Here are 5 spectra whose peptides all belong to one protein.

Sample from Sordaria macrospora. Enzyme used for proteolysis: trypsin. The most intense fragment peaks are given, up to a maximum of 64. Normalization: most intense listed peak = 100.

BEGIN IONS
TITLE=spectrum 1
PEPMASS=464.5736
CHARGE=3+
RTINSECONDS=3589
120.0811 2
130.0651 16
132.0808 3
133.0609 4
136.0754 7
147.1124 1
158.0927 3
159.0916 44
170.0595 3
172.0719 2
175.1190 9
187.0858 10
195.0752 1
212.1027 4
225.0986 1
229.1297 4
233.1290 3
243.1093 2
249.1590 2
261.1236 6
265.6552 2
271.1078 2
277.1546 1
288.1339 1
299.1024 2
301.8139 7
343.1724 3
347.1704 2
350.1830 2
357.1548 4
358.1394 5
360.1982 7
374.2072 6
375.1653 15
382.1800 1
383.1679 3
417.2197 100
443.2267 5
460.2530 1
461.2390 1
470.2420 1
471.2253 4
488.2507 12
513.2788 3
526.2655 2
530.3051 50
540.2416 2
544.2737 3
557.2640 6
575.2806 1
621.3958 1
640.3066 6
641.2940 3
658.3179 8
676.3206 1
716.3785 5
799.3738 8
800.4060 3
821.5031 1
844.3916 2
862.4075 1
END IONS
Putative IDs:
1. NPYLSTWLGNAR, 99%
What each peak is: 417.2197 is y4+, 530.3051 is y5+, 159.0916 is Imm-W, 375.1653 is b3+, 488.2507 is b4+, 175.1190 is y1+, 658.3179 is b6-H2O+, 136.0754 is Imm-Y, 360.1982 is y3+, 261.1236 is int. PY, 374.2072 is int. PYL, 716.3785 is y6+, 358.1394 is b3-NH3+, 357.1548 is b3-H2O+, 212.1027 is b2+, 229.1297 is y2-NH3+, 471.2253 is b4-NH3+, 233.1290 is int. PY-CO, 343.1724 is y3-NH3+, 158.0927 is y1-NH3+, 513.2788 is y5-NH3+, 800.4060 is y7-NH3+, 243.1093 is int. GNA, 172.0719 is int. GN, 844.3916 is b7-H2O+, 350.1830 is y6-NH3++, 265.6552 is y5++, 249.1590 is int. YL-CO, 347.1704 is a3+, 862.4075 is b7+, 195.0752 is b2-NH3+, 461.2390 is int. PYLS, 575.2806 is b5+, 460.2530 is a4+, 277.1546 is int. YL, 288.1339 is int. TW, 470.2420 is b4-H2O+

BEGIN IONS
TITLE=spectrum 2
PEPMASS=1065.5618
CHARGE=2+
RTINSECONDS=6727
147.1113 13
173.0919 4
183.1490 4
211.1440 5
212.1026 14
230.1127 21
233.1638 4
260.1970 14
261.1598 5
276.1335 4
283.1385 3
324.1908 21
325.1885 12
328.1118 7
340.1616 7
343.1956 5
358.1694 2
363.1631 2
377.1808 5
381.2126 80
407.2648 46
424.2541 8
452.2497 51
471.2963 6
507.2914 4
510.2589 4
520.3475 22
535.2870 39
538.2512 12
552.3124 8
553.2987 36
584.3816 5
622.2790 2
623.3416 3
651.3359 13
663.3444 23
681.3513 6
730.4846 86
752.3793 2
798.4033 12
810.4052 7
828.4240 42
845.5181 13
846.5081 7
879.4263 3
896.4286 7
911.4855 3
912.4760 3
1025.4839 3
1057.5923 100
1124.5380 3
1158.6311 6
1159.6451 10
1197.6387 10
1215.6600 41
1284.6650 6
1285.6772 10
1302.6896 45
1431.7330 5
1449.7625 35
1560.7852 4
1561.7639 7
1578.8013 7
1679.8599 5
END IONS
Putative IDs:
1. (-17.03)-QVLGATQFSGTPDDPIIFLK, 99%
What each peak is: 1057.5923 is y9+, 730.4846 is y6+, 381.2126 is b4+, 452.2497 is b5+, 407.2648 is y3+, 1302.6896 is y12+, 828.4240 is b8+, 1215.6600 is y11+, 535.2870 is b6-H2O+, 553.2987 is b6+, 1449.7625 is y13+, 663.3444 is b7-H2O+, 520.3475 is y4+, 324.1908 is b3+, 230.1127 is int. TQ, 260.1970 is y2+, 212.1026 is int. TQ-H2O, 147.1113 is y1+, 845.5181 is y7+, 651.3359 is int. PDDPII, 538.2512 is int. PDDPI, 1285.6772 is y12-NH3+, 1197.6387 is y11-H2O+, 424.2541 is a5+, 810.4052 is b8-H2O+, 328.1118 is int. PDD, 1158.6311 is y10+, 471.2963 is int. PIIF, 681.3513 is b7+, 211.1440 is int. PI, 343.1956 is int. LGAT, 584.3816 is int. PIIFL, 377.1808 is int. TQF, 261.1598 is int. IF, 1560.7852 is y14-NH3+, 233.1638 is int. IF-CO, 183.1490 is int. PI-CO, 173.0919 is int. AT, 276.1335 is int. QF, 363.1631 is int. QFS, 358.1694 is int. GATQ

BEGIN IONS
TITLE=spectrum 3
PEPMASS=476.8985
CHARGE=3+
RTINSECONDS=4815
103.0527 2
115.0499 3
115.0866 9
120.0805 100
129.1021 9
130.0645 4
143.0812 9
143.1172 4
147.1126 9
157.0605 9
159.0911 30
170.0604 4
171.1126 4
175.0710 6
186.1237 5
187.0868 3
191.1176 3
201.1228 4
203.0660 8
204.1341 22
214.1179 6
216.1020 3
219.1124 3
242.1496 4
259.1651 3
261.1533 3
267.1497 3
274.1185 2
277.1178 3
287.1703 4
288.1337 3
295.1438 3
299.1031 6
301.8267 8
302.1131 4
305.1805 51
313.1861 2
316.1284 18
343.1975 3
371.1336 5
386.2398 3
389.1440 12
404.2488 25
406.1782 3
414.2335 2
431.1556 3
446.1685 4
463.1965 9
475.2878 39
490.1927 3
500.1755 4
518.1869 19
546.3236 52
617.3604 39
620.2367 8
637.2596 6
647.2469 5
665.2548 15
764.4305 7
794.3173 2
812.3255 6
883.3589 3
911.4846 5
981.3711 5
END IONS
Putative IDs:
1. SDWEFFAAAVTGK, 99%
What each peak is: 120.0805 is Imm-F, 546.3236 is y6+, 305.1805 is y3+, 617.3604 is y7+, 475.2878 is y5+, 159.0911 is Imm-W, 404.2488 is y4+, 204.1341 is y2+, 518.1869 is b4+, 316.1284 is int. WE, 665.2548 is b5+, 389.1440 is b3+, 115.0866 is int. AA-CO, 463.1965 is int. WEF, 143.0812 is int. AA, 129.1021 is y1-H2O+, 147.1126 is y1+, 203.0660 is b2+, 764.4305 is y8+, 812.3255 is b6+, 637.2596 is a5+, 214.1179 is int. AAA, 175.0710 is a2+, 647.2469 is b5-H2O+, 371.1336 is b3-H2O+, 186.1237 is y2-H2O+, 143.1172 is int. AV-CO, 287.1703 is y3-H2O+, 302.1131 is int. DW, 171.1126 is int. AV, 201.1228 is int. VT, 242.1496 is int. AAV, 500.1755 is b4-H2O+, 288.1337 is int. WE-CO, 883.3589 is b7+, 431.1556 is int. DWE, 343.1975 is int. AAVT, 267.1497 is int. FF-CO, 191.1176 is int. FA-CO, 386.2398 is y4-H2O+, 490.1927 is a4+, 219.1124 is int. FA, 277.1178 is int. EF, 295.1438 is int. FF, 794.3173 is b6-H2O+, 274.1185 is int. DW-CO, 313.1861 is int. AAAV

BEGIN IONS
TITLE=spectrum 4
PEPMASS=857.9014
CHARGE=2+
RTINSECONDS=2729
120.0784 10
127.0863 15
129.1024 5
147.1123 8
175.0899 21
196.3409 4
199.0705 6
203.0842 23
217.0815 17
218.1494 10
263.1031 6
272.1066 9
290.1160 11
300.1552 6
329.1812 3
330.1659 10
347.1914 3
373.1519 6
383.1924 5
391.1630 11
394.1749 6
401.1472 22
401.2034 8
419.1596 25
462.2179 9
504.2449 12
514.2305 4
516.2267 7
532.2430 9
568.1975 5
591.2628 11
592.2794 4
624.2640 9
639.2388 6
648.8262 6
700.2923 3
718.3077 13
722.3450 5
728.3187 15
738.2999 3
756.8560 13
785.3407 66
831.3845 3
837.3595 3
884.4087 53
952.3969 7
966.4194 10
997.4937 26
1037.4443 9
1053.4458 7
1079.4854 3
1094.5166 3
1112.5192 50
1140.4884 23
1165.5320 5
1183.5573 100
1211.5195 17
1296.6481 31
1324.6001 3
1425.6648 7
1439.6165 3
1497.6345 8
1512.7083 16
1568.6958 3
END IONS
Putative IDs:
1. AMSEIADIVGHEDEAK, 99%
What each peak is: 1183.5573 is y11+, 785.3407 is y7+, 884.4087 is y8+, 1112.5192 is y10+, 1296.6481 is y12+, 997.4937 is y9+, 419.1596 is b4+, 203.0842 is b2+, 401.1472 is b4-H2O+, 175.0899 is a2+, 217.0815 is int. SE, 1512.7083 is y14+, 728.3187 is y6+, 756.8560 is y14++, 718.3077 is b7+, 591.2628 is y5+, 290.1160 is b3+, 330.1659 is y3-NH3+, 218.1494 is y2+, 272.1066 is b3-H2O+, 532.2430 is b5+, 462.2179 is y4+, 147.1123 is y1+, 1497.6345 is b14+, 401.2034 is int. SEIA, 648.8262 is y12++, 300.1552 is int. IAD, 199.0705 is int. SE-H2O, 129.1024 is y1-H2O+, 592.2794 is y11++, 514.2305 is b5-H2O+, 329.1812 is y3-H2O+, 1094.5166 is y10-H2O+, 831.3845 is b8+, 1568.6958 is b15+, 700.2923 is b7-H2O+, 347.1914 is y3+
Probably mixed in: GAFDLASTNDVTESC(+57.02)K [z=2] - 391.1630 is b4+, 394.1749 is y3+, 504.2449 is b5+, 624.2640 is y5+, 952.3969 is y8+, 1053.4458 is y9+, 1140.4884 is y10+, 1211.5195 is y11+, 1324.6001 is y12+

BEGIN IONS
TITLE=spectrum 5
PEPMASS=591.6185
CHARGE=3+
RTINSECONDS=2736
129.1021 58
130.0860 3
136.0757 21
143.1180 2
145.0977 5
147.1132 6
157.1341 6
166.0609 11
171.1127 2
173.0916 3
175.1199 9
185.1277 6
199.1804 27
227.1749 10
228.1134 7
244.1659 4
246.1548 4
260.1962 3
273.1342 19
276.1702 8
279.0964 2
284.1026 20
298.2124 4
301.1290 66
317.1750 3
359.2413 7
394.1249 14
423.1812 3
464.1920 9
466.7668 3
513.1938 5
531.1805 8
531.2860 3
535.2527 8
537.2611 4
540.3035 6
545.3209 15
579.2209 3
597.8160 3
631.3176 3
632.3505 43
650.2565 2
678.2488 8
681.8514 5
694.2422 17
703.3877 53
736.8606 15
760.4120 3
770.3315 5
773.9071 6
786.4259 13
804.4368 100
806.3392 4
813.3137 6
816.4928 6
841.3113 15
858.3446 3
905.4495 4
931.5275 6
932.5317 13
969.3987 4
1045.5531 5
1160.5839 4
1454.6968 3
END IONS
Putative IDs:
1. YHYDDFKTASWLAR, 99%
What each peak is: 804.4368 is y7+, 301.1290 is b2+, 703.3877 is y6+, 632.3505 is y5+, 136.0757 is Imm-Y, 273.1342 is a2+, 694.2422 is b5+, 841.3113 is b6+, 736.8606 is y12++, 545.3209 is y4+, 394.1249 is int. YDD, 932.5317 is y8+, 786.4259 is y7-H2O+, 175.1199 is y1+, 464.1920 is b3+, 531.1805 is int. HYDD, 276.1702 is int. FK, 359.2413 is y3+, 540.3035 is y9++, 185.1277 is int. LA, 813.3137 is a6+, 157.1341 is int. LA-CO, 145.0977 is int. TA-CO, 246.1548 is y2+, 537.2611 is y13+++, 969.3987 is b7+, 466.7668 is y8++, 1454.6968 is y12-H2O+, 173.0916 is int. TA, 579.2209 is b4+, 597.8160 is y10++, 279.0964 is int. YD

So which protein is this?
Glutaminase A (SMACR_02525, A0A8S8ZQD4).

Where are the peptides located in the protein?
NPYLSTWLGNAR (28-39), YHYDDFKTASWLAR (328-341), QVLGATQFSGTPDDPIIFLK (369-388), AMSEIADIVGHEDEAK (590-605), SDWEFFAAAVTGK (757-769).

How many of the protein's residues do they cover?
Sequence coverage is 9% (75 of 872 residues).